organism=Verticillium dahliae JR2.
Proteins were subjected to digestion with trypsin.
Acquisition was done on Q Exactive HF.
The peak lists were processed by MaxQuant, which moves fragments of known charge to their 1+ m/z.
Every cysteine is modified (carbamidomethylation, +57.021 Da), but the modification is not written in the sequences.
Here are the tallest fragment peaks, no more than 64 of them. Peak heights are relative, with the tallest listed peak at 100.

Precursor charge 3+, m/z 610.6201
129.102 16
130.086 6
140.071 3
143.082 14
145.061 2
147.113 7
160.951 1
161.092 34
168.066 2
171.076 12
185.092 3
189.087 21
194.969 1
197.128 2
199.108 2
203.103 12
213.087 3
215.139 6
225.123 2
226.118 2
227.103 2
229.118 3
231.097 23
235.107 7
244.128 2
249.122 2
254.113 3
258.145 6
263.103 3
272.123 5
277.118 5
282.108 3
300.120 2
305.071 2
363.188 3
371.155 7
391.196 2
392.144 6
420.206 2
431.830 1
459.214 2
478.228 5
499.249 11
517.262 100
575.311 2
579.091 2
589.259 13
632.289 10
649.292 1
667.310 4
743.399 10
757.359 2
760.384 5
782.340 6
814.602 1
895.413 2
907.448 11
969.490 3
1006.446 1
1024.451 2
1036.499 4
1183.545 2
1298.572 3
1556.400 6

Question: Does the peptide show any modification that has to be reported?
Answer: No, there is none to report.

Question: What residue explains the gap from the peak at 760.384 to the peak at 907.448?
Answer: Gap: 147.064 | Match: phenylalanine (F) | Residue mass: 147.068

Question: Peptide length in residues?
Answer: The peptide has 16 residues.

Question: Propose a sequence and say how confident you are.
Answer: TSTEIDFEFKDPGSEK (confidence 99%)

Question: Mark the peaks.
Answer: 129.102 y1-H2O, 130.086 y1-NH3, 145.061 internal GS, 147.113 y1, 161.092 a2, 171.076 b2-H2O, 185.092 internal DP-CO, 189.087 b2, 203.103 internal TE-CO, 213.087 internal DP, 229.118 internal ID, 231.097 internal TE, 235.107 internal DF-CO, 244.128 internal KD, 249.122 internal FE-CO, 258.145 y2-H2O, 263.103 internal DF, 272.123 b3-H2O, 277.118 internal FE, 363.188 y3, 371.155 internal PGSE, 391.196 internal FKD, 392.144 internal DFE, 420.206 y4, 499.249 y5-H2O, 517.262 y5, 632.289 y6, 760.384 y7, 907.448 y8, 1036.499 y9